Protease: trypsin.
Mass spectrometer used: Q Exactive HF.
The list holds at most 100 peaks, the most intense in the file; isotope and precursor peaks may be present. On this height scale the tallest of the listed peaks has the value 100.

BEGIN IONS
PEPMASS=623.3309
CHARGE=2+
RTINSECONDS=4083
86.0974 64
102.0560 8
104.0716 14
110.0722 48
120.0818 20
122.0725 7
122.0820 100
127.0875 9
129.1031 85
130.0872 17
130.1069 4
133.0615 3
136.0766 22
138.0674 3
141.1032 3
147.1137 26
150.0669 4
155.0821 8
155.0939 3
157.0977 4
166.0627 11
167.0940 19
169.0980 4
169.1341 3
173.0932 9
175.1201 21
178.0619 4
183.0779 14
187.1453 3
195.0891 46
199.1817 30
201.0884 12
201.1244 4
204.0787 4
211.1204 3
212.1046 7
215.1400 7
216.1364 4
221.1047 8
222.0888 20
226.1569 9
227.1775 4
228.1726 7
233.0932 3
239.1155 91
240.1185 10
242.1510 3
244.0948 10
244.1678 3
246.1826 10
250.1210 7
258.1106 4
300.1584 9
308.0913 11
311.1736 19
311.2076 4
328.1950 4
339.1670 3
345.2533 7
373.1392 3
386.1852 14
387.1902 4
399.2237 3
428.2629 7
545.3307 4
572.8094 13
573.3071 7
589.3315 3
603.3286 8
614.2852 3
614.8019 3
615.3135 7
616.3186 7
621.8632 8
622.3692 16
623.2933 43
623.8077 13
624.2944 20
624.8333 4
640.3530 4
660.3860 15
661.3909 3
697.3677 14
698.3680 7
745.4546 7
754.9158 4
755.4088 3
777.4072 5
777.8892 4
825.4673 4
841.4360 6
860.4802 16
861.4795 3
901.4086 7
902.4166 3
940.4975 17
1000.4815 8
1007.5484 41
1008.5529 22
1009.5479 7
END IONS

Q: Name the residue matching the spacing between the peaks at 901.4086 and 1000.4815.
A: For a gap of 99.0729, the match is valine (V), with residue mass 99.0684.

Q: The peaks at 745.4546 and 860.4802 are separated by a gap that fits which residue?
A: A difference of 115.0256 is observed; it matches aspartate (D), residue mass 115.0269.

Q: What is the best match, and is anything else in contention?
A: THFDTVAEVVK (confidence 99%)

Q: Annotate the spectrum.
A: b2 at 239.1155, y1-H2O at 129.1031, imm. H at 110.0722, y9 at 1007.5484, y1 at 147.1137, y9 iso1 at 1008.5529, imm. F at 120.0818, y1-NH3 at 130.0872, y8 at 860.4802, b3 at 386.1852, y10 2+ at 572.8094, b2 iso1 at 240.1185, y2 at 246.1826, VAE internal at 300.1584, b9 at 1000.4815, b2-H2O at 221.1047, imm. E at 102.0560, y9 iso2 at 1009.5479, y10 2+ iso1 at 573.3071, y3 at 345.2533, y7 at 745.4546, b8 at 901.4086, y2-H2O at 228.1726, DTVA internal at 387.1902, y1-H2O iso1 at 130.1069, y5 at 545.3307, VAEV internal at 399.2237, a2 at 211.1204, y8 iso1 at 861.4795, b8 iso1 at 902.4166